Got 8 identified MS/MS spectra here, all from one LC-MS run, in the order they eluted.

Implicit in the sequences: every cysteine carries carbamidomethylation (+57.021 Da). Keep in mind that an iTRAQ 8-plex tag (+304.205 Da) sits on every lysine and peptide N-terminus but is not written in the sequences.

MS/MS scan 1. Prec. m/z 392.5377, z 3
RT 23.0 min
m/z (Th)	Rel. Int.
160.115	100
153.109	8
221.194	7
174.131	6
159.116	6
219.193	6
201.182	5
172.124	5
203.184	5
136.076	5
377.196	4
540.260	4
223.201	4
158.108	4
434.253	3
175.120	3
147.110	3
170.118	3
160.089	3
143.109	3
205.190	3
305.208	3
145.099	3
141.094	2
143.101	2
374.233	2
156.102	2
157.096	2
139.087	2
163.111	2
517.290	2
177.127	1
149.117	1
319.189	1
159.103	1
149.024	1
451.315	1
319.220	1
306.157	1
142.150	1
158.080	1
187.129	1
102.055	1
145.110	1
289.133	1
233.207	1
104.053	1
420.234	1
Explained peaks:
  175.120 y1
  306.157 y2
  377.196 y3
  540.260 y4
  434.253 b1
  289.133 y2-NH3
  517.290 b2-H2O
  102.055 imm. E
  104.053 imm. M
  136.076 imm. Y
What it could be:
1) ETTYAMR (confidence 90%)

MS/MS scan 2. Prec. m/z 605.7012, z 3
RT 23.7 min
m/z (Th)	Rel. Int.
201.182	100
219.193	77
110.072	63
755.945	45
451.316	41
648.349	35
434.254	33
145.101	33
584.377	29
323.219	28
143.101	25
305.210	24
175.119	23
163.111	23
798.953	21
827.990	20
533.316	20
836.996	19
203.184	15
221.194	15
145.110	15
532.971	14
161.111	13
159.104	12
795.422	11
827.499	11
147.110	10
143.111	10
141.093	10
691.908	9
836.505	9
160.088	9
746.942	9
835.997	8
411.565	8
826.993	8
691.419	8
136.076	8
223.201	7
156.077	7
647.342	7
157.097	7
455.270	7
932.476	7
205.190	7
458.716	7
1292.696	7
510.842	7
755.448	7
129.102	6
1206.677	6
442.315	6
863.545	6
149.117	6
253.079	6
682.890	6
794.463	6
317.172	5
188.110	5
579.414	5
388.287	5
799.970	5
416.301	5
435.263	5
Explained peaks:
  451.316 y1
  442.315 y2²⁺
  510.842 y3²⁺
  584.377 y4²⁺
  691.419 y6²⁺
  434.254 b1
  533.316 b2
  648.349 b3
  795.422 b4
  932.476 b5
  682.890 b6²⁺
  110.072 imm. H
  305.210 intact tag
What it could be:
1) EVDFHKK (confidence 99%)

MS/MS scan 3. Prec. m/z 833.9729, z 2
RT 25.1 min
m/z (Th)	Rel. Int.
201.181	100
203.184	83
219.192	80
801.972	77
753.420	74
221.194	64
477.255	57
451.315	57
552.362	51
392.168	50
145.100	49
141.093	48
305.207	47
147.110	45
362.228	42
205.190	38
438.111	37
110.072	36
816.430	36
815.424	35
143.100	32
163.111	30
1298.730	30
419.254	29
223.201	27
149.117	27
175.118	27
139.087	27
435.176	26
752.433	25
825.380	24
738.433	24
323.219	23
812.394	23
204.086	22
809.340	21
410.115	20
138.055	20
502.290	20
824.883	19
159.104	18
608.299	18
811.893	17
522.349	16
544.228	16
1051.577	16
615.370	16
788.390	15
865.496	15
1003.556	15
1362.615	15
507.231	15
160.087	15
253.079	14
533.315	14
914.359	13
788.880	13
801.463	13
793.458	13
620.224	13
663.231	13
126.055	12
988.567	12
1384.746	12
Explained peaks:
  451.315 y1
  552.362 y2
  738.433 y4
  988.567 y6
  419.254 b1
  816.430 b4
  502.290 b2-CH4SO
  615.370 b3-CH4SO
  752.433 b4-CH4SO
  1051.577 b7-CH4SO
  801.972 precursor-CH4SO²⁺
  110.072 imm. H
What it could be:
1) NM(+15.99)IHIADTK (confidence 90%)

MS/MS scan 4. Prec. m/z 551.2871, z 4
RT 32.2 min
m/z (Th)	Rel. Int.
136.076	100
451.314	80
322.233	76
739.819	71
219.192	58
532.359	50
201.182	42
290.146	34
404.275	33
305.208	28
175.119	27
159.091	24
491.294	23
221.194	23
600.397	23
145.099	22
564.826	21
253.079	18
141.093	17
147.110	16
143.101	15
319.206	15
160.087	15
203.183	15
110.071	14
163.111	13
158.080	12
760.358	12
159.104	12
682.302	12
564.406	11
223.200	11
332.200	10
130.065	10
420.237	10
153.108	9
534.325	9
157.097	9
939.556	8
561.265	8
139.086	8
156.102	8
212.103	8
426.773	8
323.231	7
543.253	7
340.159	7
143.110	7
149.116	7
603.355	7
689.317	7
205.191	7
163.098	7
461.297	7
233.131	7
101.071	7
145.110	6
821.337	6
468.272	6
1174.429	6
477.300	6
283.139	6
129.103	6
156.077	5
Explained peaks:
  175.119 y1
  561.265 y4
  689.317 y5
  760.358 y6
  420.237 b1
  426.773 b2²⁺
  491.294 b3²⁺
  564.826 b4²⁺
  543.253 y4-H2O
  101.071 imm. Q
  159.091 imm. W
What it could be:
1) DKEFWQAQEQER (confidence 90%)

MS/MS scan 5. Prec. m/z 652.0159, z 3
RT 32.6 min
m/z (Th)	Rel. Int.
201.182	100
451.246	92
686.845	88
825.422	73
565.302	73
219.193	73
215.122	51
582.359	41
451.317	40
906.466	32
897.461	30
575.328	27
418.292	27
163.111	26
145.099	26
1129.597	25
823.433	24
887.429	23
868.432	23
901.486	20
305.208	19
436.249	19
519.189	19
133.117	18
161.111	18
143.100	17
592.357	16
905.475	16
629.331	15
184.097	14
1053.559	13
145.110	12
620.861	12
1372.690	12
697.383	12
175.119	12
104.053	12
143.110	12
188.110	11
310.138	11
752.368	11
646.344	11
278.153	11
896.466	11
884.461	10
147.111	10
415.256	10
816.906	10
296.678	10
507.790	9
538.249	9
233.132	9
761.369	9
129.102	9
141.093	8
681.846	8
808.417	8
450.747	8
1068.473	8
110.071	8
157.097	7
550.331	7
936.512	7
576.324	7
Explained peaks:
  451.317 y1
  582.359 y2
  697.383 y3
  1053.559 y6
  681.846 y9²⁺
  436.249 b1
  592.357 b2
  296.678 b2²⁺
  901.486 b5
  451.246 b5²⁺
  507.790 b6²⁺
  1129.597 b7
  565.302 b7²⁺
  629.331 b8²⁺
  1372.690 b9
  686.845 b9²⁺
  752.368 b10²⁺
  808.417 y4-NH3
  575.328 b2-NH3
  884.461 b5-NH3
  646.344 precursor-NH3³⁺
  310.138 internal PPD
  538.249 internal PPDID
  104.053 imm. M
What it could be:
1) MRPPDIDQDMK (confidence 99%)

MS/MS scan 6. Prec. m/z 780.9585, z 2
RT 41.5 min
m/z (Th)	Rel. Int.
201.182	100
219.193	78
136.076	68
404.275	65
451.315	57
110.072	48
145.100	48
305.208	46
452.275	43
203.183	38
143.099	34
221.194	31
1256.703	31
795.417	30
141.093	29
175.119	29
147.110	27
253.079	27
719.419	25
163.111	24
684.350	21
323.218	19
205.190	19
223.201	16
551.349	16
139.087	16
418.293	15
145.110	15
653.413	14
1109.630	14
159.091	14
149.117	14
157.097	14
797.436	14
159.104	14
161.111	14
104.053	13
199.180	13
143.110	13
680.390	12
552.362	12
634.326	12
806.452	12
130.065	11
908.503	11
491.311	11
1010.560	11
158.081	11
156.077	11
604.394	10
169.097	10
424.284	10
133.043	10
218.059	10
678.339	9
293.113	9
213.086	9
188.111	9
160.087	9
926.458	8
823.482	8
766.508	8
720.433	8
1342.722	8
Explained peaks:
  451.315 y1
  552.362 y2
  653.413 y3
  766.508 y4
  1010.560 y6
  1109.630 y7
  452.275 b1
  551.349 b2
  680.390 b3
  795.417 b4
  908.503 b5
  424.284 a1
What it could be:
1) FVEDITTK (confidence 99%)

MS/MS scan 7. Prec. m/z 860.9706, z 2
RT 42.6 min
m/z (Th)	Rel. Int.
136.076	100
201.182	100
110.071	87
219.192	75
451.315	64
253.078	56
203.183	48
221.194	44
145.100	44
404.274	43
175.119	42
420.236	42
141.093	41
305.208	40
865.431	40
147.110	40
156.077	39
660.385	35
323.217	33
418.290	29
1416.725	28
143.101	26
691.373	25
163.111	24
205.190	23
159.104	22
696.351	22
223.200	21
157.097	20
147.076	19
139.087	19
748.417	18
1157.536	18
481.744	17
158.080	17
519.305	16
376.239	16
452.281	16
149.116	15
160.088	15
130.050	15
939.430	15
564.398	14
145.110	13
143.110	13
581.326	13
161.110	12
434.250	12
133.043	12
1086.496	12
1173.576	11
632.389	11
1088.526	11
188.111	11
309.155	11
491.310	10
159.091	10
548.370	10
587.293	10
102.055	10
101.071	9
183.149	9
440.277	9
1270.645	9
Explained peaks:
  451.315 y1
  564.398 y2
  452.281 b1
  581.326 b2
  696.351 b3
  939.430 b5
  1086.496 b6
  1157.536 b7
  1270.645 b8
  102.055 imm. E
What it could be:
1) FEDENFALK (confidence 90%)

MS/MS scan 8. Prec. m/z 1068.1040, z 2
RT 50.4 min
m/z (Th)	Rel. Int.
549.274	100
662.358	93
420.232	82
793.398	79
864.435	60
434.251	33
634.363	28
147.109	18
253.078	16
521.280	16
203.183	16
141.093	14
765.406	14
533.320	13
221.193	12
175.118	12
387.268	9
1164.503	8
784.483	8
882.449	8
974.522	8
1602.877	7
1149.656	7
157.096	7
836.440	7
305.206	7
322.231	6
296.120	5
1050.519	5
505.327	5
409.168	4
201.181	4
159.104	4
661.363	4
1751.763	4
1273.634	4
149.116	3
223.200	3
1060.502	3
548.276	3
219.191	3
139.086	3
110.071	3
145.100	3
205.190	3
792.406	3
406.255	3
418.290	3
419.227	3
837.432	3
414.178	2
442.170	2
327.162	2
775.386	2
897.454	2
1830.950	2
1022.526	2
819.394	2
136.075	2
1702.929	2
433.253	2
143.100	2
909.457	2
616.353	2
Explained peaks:
  175.118 y1
  387.268 y3
  784.483 y6
  1149.656 y9
  1602.877 y13
  434.251 b1
  533.320 b2
  406.255 a1
  505.327 a2
  110.071 imm. H
What it could be:
1) EVPIQDHLDIFHLVR (confidence 90%)

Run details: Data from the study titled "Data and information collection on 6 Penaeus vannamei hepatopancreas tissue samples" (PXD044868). Organism of origin: Penaeus vannamei. Conditions of this sample: material: hepatopancreas; treatment: white spot syndrome virus infection; time: 12 h post infection. Protease used: trypsin. Mass spectrometer: Q Exactive HF.